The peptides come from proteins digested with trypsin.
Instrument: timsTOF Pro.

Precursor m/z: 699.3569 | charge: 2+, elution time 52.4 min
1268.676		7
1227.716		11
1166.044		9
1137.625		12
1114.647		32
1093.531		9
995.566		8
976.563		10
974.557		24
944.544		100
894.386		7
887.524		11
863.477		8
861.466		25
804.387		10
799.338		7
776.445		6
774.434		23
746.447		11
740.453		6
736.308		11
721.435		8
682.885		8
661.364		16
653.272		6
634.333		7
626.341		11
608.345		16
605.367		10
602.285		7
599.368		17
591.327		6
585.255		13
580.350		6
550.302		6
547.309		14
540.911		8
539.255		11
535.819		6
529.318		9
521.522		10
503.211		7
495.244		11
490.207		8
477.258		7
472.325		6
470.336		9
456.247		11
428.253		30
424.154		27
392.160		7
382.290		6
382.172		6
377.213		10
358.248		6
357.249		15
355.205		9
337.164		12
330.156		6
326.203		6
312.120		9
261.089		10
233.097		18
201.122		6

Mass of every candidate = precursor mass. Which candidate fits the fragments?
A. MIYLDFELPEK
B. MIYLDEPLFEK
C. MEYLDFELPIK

Candidate C. The matched b and y ions number 0 for A, 0 for B and 10 for C.

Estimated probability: 99%
Labelled peaks: 233.10 is a2, 261.09 is b2, 357.25 is y3, 424.15 is b3, 470.34 is y4, 599.37 is y5, 746.45 is y6, 799.34 is b6, 861.47 is y7, 974.56 is y8, 1137.63 is y9